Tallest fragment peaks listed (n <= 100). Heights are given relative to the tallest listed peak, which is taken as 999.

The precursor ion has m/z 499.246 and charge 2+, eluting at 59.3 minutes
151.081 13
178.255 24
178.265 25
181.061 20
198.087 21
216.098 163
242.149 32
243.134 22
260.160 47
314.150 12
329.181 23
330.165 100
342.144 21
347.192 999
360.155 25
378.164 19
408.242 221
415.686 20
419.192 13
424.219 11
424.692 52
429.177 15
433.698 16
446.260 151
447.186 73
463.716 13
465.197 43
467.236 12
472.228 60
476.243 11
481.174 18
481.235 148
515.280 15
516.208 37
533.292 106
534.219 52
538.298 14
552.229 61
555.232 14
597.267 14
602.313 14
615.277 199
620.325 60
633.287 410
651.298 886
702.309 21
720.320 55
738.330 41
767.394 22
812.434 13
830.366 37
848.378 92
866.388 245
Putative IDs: {"ETFSSVSQL": "99%"}
Mods: none
Formula: C43H68N10O17
Explained intensity: 78%
Bond coverage: 7 of 8
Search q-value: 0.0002
Protein match: Serine/threonine-protein kinase 17B (STK17B, O94768)
Organism: Homo sapiens
Residues the ladder does not order: E1-T2
Assigned peaks:
m/z 347.19: y3
m/z 651.30: b6
m/z 633.29: b6-H2O
m/z 866.39: b8
m/z 216.10: SQ internal
m/z 446.26: y4
m/z 533.29: y5
m/z 330.17: y3-NH3
m/z 848.38: b8-H2O
m/z 447.19: b4-H2O
m/z 552.23: b5
m/z 620.33: y6
m/z 720.32: b7-H2O
m/z 534.22: b5-H2O
m/z 260.16: y2
m/z 465.20: b4
m/z 738.33: b7
m/z 242.15: y2-H2O
m/z 360.16: b3-H2O
m/z 329.18: y3-H2O
m/z 767.39: y7
m/z 243.13: y2-NH3
m/z 198.09: SQ-H2O internal
m/z 378.16: b3
m/z 515.28: y5-H2O
m/z 602.31: y6-H2O

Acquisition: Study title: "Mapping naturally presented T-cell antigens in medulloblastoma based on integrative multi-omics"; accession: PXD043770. organism=Homo sapiens. The sample: material: brain tumor tissue; clinical group: medulloblastoma; extract: HLA class I immunoprecipitation (W6/32). Proteolytic digestion was not part of the sample preparation. Spectra from Orbitrap Fusion Lumos, fragmentation method CID.